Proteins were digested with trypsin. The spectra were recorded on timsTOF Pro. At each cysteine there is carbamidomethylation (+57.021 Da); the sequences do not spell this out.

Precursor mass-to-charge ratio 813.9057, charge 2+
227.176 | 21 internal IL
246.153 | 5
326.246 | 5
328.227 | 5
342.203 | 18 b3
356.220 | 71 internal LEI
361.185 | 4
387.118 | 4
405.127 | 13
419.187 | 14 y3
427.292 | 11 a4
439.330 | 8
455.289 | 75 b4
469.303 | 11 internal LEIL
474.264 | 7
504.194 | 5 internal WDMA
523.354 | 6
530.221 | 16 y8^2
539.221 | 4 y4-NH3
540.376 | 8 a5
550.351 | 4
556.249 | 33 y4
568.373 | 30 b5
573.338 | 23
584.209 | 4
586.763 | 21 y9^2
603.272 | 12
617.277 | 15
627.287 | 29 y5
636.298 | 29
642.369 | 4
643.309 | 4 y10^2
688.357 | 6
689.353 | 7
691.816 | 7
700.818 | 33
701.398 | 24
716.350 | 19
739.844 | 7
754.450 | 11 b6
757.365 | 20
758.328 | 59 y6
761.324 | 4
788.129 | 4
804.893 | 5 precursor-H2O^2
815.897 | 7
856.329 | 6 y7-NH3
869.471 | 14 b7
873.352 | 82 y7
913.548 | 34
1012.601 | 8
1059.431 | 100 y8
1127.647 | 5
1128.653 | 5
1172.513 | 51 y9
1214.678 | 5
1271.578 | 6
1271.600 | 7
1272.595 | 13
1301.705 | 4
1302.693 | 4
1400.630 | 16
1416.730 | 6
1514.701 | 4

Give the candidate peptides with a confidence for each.
VLEILWDMAHEDR (99%)

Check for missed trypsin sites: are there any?
Zero missed sites.

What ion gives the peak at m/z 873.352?
m/z 873.352 is labelled y7, which refers to the last 7 residues (DMAHEDR), charge 1+.

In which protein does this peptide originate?
Ubiquitinyl hydrolase 1 (OXD698_LOCUS9034, A0A818R4D4, Adineta steineri), residues 598 to 610; the same sequence is also encoded elsewhere (other genes: 6).